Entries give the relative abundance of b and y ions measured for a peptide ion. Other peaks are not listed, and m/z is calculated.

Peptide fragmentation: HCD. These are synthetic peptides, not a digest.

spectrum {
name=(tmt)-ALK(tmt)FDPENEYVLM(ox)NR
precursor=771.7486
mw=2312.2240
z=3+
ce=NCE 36
175.119	3.0 [y1]
289.162	2.0 [y2]
301.207	4.0 [b1]
386.278	3.0 [b3²⁺]
414.291	2.0 [b2]
459.812	2.0 [b4²⁺]
517.326	100.0 [b5²⁺]
630.374	3.0 [b7²⁺]
687.395	2.0 [b8²⁺]
751.916	6.0 [b9²⁺]
811.413	1.0 [y6]
833.448	5.0 [b10²⁺]
882.982	3.0 [b11²⁺]
1033.645	2.0 [b5]
1280.594	5.0 [y10]
}

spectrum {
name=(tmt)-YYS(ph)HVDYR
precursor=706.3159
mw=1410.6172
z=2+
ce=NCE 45
175.119	27.0 [y1]
338.182	100.0 [y2]
393.234	21.0 [b1]
453.209	3.0 [y3]
552.278	1.0 [y4]
556.297	9.0 [b2]
689.337	2.0 [y5]
}

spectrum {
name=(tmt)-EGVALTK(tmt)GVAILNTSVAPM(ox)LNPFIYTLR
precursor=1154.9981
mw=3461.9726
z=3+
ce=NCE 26
515.303	1.8 [b3]
552.314	3.6 [y4]
657.413	3.6 [b9²⁺]
690.871	10.9 [y11²⁺]
692.932	5.5 [b10²⁺]
726.389	5.5 [y12²⁺]
749.474	10.9 [b11²⁺]
806.016	14.6 [b12²⁺]
863.037	7.3 [b13²⁺]
909.519	7.3 [y7]
913.561	12.7 [b14²⁺]
957.077	16.4 [b15²⁺]
1006.611	40.0 [b16²⁺]
1023.562	3.6 [y8]
1042.130	100.0 [b17²⁺]
1136.646	1.8 [y9]
1164.174	1.8 [b19²⁺]
1220.716	3.6 [b20²⁺]
1277.738	10.9 [b21²⁺]
1380.734	36.4 [y11]
1451.771	18.2 [y12]
1456.340	5.5 [b24²⁺]
1474.846	1.8 [y25²⁺]
1537.872	1.8 [b25²⁺]
1550.840	3.6 [y13]
1552.891	1.8 [y27²⁺]
1637.872	3.6 [y14]
1738.920	1.8 [y15]
1852.963	1.8 [y16]
}

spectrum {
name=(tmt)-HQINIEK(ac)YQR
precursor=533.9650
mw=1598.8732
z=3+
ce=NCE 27
175.119	6.0 [y1]
248.147	38.0 [b2²⁺]
303.178	7.0 [y2]
304.690	26.0 [b3²⁺]
318.677	4.0 [y4²⁺]
361.711	100.0 [b4²⁺]
367.229	21.0 [b1]
383.198	3.0 [y5²⁺]
418.253	22.0 [b5²⁺]
439.740	7.0 [y6²⁺]
466.241	19.0 [y3]
482.774	10.0 [b6²⁺]
495.288	37.0 [b2]
496.762	4.0 [y7²⁺]
553.304	1.0 [y8²⁺]
567.827	10.0 [b7²⁺]
608.372	16.0 [b3]
636.346	33.0 [y4]
649.359	1.0 [b8²⁺]
722.415	20.0 [b4]
765.389	53.0 [y5]
835.499	4.0 [b5]
878.473	22.0 [y6]
964.541	4.0 [b6]
992.516	30.0 [y7]
1105.600	2.0 [y8]
}

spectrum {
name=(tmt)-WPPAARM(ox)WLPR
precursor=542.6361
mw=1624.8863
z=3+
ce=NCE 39
175.119	48.1 [y1]
272.172	30.8 [y2]
385.256	19.2 [y3]
416.250	100.0 [b1]
454.769	30.8 [b6²⁺]
513.302	7.7 [b2]
528.287	7.7 [b7²⁺]
571.335	28.9 [y4]
605.829	23.1 [y10²⁺]
621.326	9.6 [b8²⁺]
677.868	7.7 [b9²⁺]
681.392	25.0 [b4]
718.370	7.7 [y5]
752.429	7.7 [b5]
}

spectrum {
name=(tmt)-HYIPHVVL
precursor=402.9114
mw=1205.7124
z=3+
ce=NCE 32
132.102	8.0 [y1]
184.118	4.0 [b1²⁺]
231.170	10.0 [y2]
265.650	4.0 [b2²⁺]
322.192	21.0 [b3²⁺]
367.229	37.0 [b1]
370.718	16.0 [b4²⁺]
439.248	62.0 [b5²⁺]
467.298	1.0 [y4]
488.782	3.0 [b6²⁺]
530.292	36.0 [b2]
564.350	4.0 [y5]
643.377	100.0 [b3]
740.429	3.0 [b4]
877.488	3.0 [b5]
}

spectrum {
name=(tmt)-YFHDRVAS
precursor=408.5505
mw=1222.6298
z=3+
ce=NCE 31
106.050	20.0 [y1]
177.087	5.0 [y2]
342.675	15.0 [y6²⁺]
393.234	89.0 [b1]
396.698	10.0 [b4²⁺]
416.209	5.0 [y7²⁺]
432.257	28.0 [y4]
474.748	59.0 [b5²⁺]
524.282	18.0 [b6²⁺]
540.302	92.0 [b2]
547.283	100.0 [y5]
559.801	11.0 [b7²⁺]
684.342	33.0 [y6]
792.388	8.0 [b4]
831.411	6.0 [y7]
}

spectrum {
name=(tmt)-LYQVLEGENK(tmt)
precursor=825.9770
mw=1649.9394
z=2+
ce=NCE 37
343.254	88.0 [b1]
376.276	41.0 [y1]
490.319	38.0 [y2]
506.318	56.0 [b2]
619.361	9.0 [y3]
634.376	100.0 [b3]
676.383	63.0 [y4]
733.445	57.0 [b4]
805.425	37.0 [y5]
846.529	31.0 [b5]
918.509	46.0 [y6]
975.571	25.0 [b6]
1017.578	22.0 [y7]
1032.593	7.0 [b7]
1145.636	11.0 [y8]
1161.635	9.0 [b8]
1275.678	5.0 [b9]
1308.700	19.0 [y9]
}